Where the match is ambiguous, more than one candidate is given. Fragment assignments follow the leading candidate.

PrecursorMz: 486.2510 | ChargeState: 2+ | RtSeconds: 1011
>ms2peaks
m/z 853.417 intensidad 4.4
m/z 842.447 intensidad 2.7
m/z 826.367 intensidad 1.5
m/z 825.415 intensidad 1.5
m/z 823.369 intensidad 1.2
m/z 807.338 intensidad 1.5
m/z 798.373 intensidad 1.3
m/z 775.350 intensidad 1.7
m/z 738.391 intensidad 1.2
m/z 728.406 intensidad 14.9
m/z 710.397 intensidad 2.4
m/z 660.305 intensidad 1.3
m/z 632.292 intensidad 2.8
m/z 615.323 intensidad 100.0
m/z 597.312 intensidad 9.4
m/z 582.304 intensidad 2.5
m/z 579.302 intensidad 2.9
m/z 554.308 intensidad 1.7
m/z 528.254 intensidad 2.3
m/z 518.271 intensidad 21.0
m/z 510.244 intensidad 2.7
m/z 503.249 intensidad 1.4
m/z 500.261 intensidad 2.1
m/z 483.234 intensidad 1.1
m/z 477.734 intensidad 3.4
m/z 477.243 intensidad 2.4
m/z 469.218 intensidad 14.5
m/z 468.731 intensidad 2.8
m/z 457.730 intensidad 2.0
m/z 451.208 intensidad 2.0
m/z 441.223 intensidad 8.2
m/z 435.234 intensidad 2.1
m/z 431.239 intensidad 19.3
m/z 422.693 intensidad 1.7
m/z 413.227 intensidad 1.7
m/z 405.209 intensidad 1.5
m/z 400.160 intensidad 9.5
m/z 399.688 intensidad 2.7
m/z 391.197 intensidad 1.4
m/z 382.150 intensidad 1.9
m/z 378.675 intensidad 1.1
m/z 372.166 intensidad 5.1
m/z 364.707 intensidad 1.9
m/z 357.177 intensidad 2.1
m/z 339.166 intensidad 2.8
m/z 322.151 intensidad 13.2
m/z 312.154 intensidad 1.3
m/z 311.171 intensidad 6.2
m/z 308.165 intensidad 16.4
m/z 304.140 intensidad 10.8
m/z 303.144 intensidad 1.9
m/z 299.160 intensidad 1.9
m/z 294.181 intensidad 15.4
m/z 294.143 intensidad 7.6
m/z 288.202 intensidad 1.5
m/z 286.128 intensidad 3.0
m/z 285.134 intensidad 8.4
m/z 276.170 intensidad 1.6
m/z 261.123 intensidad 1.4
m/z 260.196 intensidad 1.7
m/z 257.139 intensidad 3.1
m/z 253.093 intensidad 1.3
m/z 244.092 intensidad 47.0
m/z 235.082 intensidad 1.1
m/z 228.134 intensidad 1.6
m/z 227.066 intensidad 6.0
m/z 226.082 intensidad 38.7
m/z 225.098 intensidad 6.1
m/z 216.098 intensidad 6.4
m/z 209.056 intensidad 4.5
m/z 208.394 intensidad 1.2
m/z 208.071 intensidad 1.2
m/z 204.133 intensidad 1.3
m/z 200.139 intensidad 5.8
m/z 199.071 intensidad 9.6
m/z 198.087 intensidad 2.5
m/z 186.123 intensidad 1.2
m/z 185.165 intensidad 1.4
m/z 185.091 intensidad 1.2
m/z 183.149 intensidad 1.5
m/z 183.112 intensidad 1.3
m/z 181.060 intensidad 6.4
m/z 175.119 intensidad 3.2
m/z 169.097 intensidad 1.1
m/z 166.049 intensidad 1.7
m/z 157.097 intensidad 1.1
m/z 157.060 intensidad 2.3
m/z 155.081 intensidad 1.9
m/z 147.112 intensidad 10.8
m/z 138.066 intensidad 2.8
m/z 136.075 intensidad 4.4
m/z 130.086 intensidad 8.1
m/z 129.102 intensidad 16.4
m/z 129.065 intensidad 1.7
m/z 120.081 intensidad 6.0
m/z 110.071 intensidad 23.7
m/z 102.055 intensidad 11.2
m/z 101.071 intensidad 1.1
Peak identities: 147.11 = y(1); 294.18 = y(2); 431.24 = y(3); 518.27 = y(4); 615.32 = y(5); 308.17 = y(5)(2+); 728.41 = y(6); 364.71 = y(6)(2+); 842.45 = y(7); 244.09 = b(2); 357.18 = b(3); 129.10 = y(1)-18; 130.09 = y(1)-17; 276.17 = y(2)-18; 413.23 = y(3)-18; 500.26 = y(4)-18; 597.31 = y(5)-18; 299.16 = y(5)-18(2+); 710.40 = y(6)-18; 226.08 = b(2)-18; 227.07 = b(2)-17; 339.17 = b(3)-18; 660.31 = b(6)-18; 102.06 = a(1); 216.10 = a(2); 477.24 = prec-18(2+); 477.73 = prec-17(2+); 157.10 = internal PS-28; 185.09 = internal PS; 200.14 = internal NL-28; 225.10 = internal SH; 228.13 = internal NL; 257.14 = internal HF-28; 285.13 = internal HF; 304.14 = internal PSH-18; 322.15 = internal PSH; 372.17 = internal SHF; 435.23 = internal LPSH; 469.22 = internal PSHF; 110.07 = imm. H; 120.08 = imm. F
Best candidate: ENLPSHFK
Est. probability: 99%
PTMs: none | Molecular formula: C44H66N12O13 | Precursor mass error: +0.2 ppm | Cleavages seen: 7 of 7 | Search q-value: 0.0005 | Source protein: Phosphatidylinositol 5-phosphate 4-kinase type-2 gamma (PIP4K2C, Q8TBX8) | Protein's organism: Homo sapiens | Stretches of unproven order: none

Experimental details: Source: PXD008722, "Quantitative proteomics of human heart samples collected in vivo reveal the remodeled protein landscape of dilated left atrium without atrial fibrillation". Sample origin: Homo sapiens. Conditions of this sample: material: right atrium biopsy; clinical group: mitral valve regurgitation; fraction: 12. Proteins were subjected to digestion with trypsin. Setup: Q Exactive, HCD.